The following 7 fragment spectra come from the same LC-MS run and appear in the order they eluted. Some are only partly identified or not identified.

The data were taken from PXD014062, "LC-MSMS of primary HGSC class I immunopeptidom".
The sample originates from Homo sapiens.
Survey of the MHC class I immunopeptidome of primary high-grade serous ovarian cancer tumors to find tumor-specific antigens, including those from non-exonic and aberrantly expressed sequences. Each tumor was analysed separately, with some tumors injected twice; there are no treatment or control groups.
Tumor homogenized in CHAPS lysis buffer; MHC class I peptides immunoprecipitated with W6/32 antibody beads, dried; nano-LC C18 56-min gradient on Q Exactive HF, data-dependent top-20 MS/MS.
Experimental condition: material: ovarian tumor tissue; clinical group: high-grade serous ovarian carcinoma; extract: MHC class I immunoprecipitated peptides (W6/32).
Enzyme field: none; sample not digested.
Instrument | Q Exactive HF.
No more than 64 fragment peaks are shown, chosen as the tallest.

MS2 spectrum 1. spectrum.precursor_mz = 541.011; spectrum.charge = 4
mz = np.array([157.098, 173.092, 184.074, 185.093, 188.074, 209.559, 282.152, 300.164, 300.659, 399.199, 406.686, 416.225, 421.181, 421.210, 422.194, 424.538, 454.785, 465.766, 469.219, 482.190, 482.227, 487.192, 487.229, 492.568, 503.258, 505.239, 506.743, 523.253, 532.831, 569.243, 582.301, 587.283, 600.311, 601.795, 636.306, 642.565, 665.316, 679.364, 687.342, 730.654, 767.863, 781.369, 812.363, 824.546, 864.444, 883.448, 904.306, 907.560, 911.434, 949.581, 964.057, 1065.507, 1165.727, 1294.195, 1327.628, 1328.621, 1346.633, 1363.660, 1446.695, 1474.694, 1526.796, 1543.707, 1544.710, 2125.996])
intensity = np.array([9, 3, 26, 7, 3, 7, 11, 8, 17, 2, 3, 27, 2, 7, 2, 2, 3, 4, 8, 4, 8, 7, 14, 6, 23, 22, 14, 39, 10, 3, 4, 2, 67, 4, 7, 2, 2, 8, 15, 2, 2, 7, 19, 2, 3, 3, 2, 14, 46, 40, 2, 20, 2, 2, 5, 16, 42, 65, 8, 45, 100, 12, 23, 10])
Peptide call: RQSLGHGQHGSGSGQSPSPSRG
Assignment confidence: 90%
Also possible: -
Intensity explained: 36% | Protein's organism: Homo sapiens
Ions assigned: 300.66 y6^2, 399.20 y4-NH3, 416.23 y4, 503.26 y5, 582.30 y6-H2O, 600.31 y6, 601.80 b12^2, 636.31 b13-H2O^2, 679.36 b6, 687.34 y7, 781.37 b16^2, 864.44 b8, 1328.62 b14-H2O, 1346.63 b14, 1446.70 a15, 1474.69 b15, 1543.71 b16-H2O, 1544.71 b16-NH3

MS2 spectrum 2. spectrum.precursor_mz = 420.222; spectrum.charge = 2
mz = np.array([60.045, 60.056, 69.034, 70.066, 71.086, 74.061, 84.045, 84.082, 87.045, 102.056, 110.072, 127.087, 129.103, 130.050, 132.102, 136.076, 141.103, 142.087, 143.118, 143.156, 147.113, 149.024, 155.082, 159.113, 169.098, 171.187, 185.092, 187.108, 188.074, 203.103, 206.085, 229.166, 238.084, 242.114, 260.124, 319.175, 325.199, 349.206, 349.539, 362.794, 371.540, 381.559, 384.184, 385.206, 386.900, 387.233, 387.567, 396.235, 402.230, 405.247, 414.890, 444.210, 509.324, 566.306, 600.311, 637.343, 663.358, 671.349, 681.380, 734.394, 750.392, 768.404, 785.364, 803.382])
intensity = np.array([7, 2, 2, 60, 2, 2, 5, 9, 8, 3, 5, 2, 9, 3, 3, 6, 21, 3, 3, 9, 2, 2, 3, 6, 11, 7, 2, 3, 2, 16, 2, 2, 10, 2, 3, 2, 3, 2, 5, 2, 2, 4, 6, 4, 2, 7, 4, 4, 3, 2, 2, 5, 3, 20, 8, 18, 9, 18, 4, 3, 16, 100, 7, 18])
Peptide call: APARPSGPS
Assignment confidence: 99%
Also possible: -
Intensity explained: 63% | Protein's organism: Homo sapiens
Ions assigned: 60.05 S immonium, 70.07 P immonium, 127.09 int. GP-CO, 141.10 a2, 155.08 int. GP, 169.10 b2, 185.09 y2-H2O, 203.10 y2, 242.11 y3-H2O, 260.12 y3, 319.18 b7^2, 325.20 int. PAR, 396.24 b4, 444.21 y5, 566.31 int. PARPSG, 600.31 y6, 637.34 b7, 671.35 y7, 734.39 b8, 750.39 y8-H2O, 768.40 y8

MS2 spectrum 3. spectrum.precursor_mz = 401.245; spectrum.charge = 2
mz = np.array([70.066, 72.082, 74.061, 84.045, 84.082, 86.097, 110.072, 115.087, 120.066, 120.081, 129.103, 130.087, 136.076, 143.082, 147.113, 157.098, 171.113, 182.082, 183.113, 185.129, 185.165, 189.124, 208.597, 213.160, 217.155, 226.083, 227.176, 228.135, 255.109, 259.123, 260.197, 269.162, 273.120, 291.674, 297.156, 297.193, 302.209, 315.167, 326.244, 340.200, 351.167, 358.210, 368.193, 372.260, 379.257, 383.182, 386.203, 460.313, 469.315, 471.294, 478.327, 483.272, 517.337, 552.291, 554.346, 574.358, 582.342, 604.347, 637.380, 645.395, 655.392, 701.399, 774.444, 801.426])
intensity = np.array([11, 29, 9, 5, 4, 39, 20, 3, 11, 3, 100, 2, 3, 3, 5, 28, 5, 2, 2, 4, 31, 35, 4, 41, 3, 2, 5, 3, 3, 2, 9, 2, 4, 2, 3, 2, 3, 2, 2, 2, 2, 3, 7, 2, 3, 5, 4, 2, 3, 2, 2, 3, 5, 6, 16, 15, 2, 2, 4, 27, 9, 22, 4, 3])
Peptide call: GVAGGSILK
Assignment confidence: 99%
Also possible: -
Intensity explained: 47%
Ions assigned: 72.08 V immonium, 84.08 K-NH3 immonium, 86.10 L/I immonium, 129.10 a2, 130.09 y1-NH3, 147.11 y1, 157.10 b2, 171.11 int. VA, 227.18 int. IL, 228.14 b3, 260.20 y2, 273.12 int. AGGS, 315.17 int. GGSI, 460.31 y4, 517.34 y5, 574.36 y6, 645.40 y7

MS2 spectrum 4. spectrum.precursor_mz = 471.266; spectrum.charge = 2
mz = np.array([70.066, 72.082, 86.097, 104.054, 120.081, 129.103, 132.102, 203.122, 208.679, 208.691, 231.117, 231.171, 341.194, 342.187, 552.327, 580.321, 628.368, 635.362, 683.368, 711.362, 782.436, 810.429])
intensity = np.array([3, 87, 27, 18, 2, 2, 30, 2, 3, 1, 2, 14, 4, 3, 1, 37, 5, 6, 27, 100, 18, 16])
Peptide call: SPRPAAMVL
Assignment confidence: 99%
Also possible: -
Intensity explained: 94% | Protein's organism: Homo sapiens
Ions assigned: 70.07 P immonium, 72.08 V immonium, 86.10 L/I immonium, 104.05 M immonium, 132.10 y1, 203.12 int. MV-CO, 231.12 int. MV, 231.17 y2, 341.19 b3, 552.33 a6, 580.32 b6, 683.37 a7, 711.36 b7, 782.44 a8, 810.43 b8

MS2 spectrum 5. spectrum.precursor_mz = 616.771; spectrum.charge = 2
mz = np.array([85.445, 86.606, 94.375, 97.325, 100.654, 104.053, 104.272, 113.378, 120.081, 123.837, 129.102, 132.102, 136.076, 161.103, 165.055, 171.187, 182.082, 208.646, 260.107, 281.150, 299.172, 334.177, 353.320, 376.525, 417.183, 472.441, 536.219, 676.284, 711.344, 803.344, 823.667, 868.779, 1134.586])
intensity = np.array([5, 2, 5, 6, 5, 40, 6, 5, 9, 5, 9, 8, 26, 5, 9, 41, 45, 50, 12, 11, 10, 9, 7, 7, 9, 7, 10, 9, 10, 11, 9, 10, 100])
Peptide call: MQFEPSTMVY
Assignment confidence: 90%
Also possible: -
Intensity explained: 34% | Protein's organism: Homo sapiens
Ions assigned: 104.05 M immonium, 120.08 F immonium, 136.08 Y immonium, 182.08 y1, 260.11 b2, 281.15 y2, 417.18 int. PSTM, 536.22 b4, 803.34 b7-H2O

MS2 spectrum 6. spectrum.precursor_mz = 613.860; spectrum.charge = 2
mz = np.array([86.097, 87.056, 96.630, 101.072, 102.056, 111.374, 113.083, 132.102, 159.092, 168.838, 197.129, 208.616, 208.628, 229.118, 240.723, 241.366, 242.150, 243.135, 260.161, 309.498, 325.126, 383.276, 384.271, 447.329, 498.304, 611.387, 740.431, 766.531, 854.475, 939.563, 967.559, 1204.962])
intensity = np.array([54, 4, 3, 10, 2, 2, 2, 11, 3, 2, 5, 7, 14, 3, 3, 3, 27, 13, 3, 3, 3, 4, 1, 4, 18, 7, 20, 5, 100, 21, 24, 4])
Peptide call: RLLDLENIQI
Assignment confidence: 98%
Also possible: -
Intensity explained: 83%
Ions assigned: 86.10 L/I immonium, 87.06 N immonium, 101.07 Q immonium, 102.06 E immonium, 132.10 y1, 229.12 int. LD, 242.15 y2-H2O, 243.14 y2-NH3, 260.16 y2, 383.28 b3, 498.30 b4, 611.39 b5, 740.43 b6, 854.48 b7, 939.56 a8, 967.56 b8

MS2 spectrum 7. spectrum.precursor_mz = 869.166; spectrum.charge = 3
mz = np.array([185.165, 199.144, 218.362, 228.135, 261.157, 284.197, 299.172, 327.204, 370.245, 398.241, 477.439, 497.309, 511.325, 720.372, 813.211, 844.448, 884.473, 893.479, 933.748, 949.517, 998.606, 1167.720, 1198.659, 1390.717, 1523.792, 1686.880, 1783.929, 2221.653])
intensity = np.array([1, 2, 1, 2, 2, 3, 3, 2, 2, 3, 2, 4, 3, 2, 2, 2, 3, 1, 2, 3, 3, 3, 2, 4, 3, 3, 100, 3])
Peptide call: VVGGLAVILPPLSPYFKYSVMINK
Assignment confidence: 60%
Also possible: -
Ions assigned: 199.14 b2, 228.14 int. IN, 261.16 y2, 284.20 int. LAV, 299.17 int. GGLA, 327.20 int. VGGL, 497.31 b6, 1686.88 y14, 1783.93 y15